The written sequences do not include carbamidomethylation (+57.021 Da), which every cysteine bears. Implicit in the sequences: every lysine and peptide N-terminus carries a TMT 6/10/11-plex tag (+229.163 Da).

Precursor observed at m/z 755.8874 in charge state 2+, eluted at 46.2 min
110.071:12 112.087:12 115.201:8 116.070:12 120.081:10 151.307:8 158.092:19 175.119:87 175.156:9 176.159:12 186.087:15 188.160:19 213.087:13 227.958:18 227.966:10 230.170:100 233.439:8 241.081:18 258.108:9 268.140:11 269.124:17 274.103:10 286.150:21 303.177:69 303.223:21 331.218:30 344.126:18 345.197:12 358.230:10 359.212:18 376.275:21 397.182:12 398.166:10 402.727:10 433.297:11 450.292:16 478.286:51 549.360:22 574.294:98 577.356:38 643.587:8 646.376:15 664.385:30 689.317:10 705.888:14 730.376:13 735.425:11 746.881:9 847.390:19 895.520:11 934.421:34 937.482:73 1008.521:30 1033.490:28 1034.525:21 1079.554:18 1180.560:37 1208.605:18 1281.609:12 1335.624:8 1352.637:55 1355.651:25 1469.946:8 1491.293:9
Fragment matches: 175.12: y1, 303.18: y2, 574.29: y5, 689.32: y6, 847.39: y8, 934.42: y9, 1033.49: y10, 1180.56: y11, 331.22: b1, 478.29: b2, 577.36: b3, 664.39: b4, 735.43: b5, 937.48: b7, 1008.52: b8, 1079.55: b9, 1208.61: b10, 158.09: y1-NH3, 286.15: y2-NH3, 646.38: b4-H2O, 303.22: a1, 450.29: a2, 549.36: a3, 746.88: p-H2O^2+, 258.11: internal-EQ, 274.10: internal-ASD, 112.09: imm R-NH3, 120.08: imm F, 230.17: intact tag
Leading candidate: TFVSASDAAEQR
Assignment confidence: 0.99
Chemical formula: C61[13C]4H104N17[15N]O23; Monoisotopic mass: 1509.7626 Da; Precursor error: -1.6 ppm; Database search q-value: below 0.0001; Source protein: LD33178p (CG12258, Q9VF83); Residues: 113-124; Observed mass: 1509.760 Da; Order not fixed by the main ion series: none

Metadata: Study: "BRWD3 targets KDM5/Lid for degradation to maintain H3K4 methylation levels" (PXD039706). The sample comes from Drosophila melanogaster. Recorded for this sample: material: embryos; time: 18-24 h after egg laying; extract: anti-HA immunoprecipitation; mixed conditions: BRWD3-HA IP and Oregon-R control IP, 3 replicates each. The peptides come from proteins digested with trypsin. The spectra come from Orbitrap Fusion, and fragmentation was by HCD.